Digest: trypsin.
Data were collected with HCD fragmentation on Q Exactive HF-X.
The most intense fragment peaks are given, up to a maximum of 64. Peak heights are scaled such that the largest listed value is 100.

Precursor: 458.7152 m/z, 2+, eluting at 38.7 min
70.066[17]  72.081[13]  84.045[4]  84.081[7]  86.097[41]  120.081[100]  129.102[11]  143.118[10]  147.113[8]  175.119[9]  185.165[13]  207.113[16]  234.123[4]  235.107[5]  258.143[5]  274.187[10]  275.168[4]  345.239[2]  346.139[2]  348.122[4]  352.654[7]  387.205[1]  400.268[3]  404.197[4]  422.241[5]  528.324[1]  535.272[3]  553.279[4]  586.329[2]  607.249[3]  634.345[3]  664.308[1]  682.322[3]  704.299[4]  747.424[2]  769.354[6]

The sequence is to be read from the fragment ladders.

The neutral mass is 915.416 Da for the 2+ precursor at m/z 458.7152.

y ladder, starting at 19.018 for water plus a proton, read from the C-terminus:
y1 147.113: +128.095 = K
y2 275.168: +128.055 = Q
y3 422.241: +147.073 = F
y4 553.279: +131.038 = M
y5 682.322: +129.043 = E
y6 769.354: +87.032 = S
From the last y ion to the intact peptide (MH+): 147.07 = F

The match is FSEMFQK (calculated mass 915.416 Da).

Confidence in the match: 0.99
Peak annotations: 120.081 immonium F | 207.113 a2 | 129.102 y1-H2O | 147.113 y1 | 84.081 immonium K-NH3 | 769.354 y6 | 258.143 y2-NH3 | 422.241 y3 | 235.107 b2 | 275.168 y2 | 84.045 immonium E-H2O | 553.279 y4 | 348.122 internal SEM | 682.322 y5 | 535.272 y4-H2O | 346.139 b3-H2O | 664.308 y5-H2O